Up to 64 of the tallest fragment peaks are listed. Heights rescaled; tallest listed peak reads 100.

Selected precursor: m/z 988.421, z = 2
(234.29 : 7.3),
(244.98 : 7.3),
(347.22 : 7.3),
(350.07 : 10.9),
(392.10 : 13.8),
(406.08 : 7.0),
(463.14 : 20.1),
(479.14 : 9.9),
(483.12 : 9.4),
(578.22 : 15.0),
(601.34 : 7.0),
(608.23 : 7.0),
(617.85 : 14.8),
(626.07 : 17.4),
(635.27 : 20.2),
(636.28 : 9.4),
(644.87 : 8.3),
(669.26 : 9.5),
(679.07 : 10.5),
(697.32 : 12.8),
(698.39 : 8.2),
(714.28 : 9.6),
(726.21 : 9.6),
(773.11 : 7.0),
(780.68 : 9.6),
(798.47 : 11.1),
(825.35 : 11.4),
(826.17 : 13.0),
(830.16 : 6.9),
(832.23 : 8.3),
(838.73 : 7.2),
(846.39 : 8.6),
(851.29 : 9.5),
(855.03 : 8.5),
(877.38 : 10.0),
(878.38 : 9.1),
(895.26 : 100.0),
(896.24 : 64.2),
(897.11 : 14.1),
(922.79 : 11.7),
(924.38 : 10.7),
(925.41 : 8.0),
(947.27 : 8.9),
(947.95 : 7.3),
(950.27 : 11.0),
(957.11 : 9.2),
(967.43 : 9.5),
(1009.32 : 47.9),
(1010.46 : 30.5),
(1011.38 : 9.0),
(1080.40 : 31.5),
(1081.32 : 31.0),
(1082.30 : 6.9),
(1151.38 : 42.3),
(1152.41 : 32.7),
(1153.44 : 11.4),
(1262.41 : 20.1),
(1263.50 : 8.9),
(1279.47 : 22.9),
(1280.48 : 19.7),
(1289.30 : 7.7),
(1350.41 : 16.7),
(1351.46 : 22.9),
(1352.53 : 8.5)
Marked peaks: 406.08 y4, 463.14 y5 +G, 578.22 y6 +D, 635.27 y7 +G, 895.26 y9 +PY, 1009.32 y10 +N, 1080.40 y11 +A, 1151.38 y12 +A, 1279.47 y13 +Q, 1350.41 y14 +A, 350.07 b3 +AYD, 479.14 b4 +E, 626.07 b5 +M[Oxidation], 825.35 b7 +AQ, 967.43 b9 +AA, 608.23 b5-H2O, 679.07 b6-H2O, 950.27 b9-NH3, 636.28 y7 M+1, 1010.46 y10 M+1, 1152.41 y12 M+1, 1280.48 y13 M+1
First choice: AYDEM[Oxidation]AQAANPYGDGTASK
P(correct): 99%
Monoisotopic mass: 1974.8265 Da
Share of listed intensity explained: 50%
Backbone bonds with an ion: 12 of 18
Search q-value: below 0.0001
Source protein: UDP-N-acetylglucosamine 2-epimerase (non-hydrolyzing) (HMPREF0389_01507, D6GTR8)
Protein's organism: Filifactor alocis
Order not shown by the fragments: A1-D3, P11-Y12, T16-K19

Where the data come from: This sample is of Filifactor alocis origin. Recorded for this sample: material: cells; medium: fastidious anaerobe agar; time: 3 days; extract: tryptic digest (PreOmics iST). Proteins were subjected to digestion with trypsin. How were the spectra acquired? On Orbitrap Fusion, using HCD. Fragment masses are of low resolution, good to about 0.5 m/z.